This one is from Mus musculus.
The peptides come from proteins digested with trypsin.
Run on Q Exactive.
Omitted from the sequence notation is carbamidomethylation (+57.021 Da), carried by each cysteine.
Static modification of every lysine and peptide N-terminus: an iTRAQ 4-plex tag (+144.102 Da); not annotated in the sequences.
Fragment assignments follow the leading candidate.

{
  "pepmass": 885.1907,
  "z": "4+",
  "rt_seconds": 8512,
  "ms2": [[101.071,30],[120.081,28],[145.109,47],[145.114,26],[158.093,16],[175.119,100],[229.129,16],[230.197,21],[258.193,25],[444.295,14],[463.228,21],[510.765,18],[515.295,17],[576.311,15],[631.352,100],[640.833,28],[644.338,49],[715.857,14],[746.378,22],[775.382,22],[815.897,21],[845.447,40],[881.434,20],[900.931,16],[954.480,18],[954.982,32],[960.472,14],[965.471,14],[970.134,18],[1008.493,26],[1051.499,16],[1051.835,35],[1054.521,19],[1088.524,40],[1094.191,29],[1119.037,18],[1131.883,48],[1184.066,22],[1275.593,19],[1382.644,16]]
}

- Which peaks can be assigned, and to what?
  175.119 (y1 +R), 631.352 (y6), 746.378 (y7 +D), 845.447 (y8 +V), 960.472 (y9 +D), 1088.524 (y10 +Q), 954.480 (y17²⁺), 1054.521 (y19²⁺ +AE), 1119.037 (y20²⁺ +E), 965.471 (y25³⁺), 1008.493 (y26³⁺ +E), 1051.499 (y27³⁺ +E), 1094.191 (y28³⁺ +Q), 258.193 (b1 +L), 515.295 (b3 +QE), 644.338 (b4 +E), 775.382 (b5 +M), 715.857 (b10²⁺), 815.897 (b12²⁺ +AE), 158.093 (y1-NH3), 229.129 (y2-NH3), 900.931 (b14-H2O²⁺), 230.197 (a1), 101.071 (imm. Q), 120.081 (imm. F), 145.109 (tag ion), 954.982 (y17²⁺ isotope), 1051.835 (y27³⁺ isotope)

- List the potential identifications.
  LQEEMLQREEAESTLQSFRQDVDNASLAR (99%)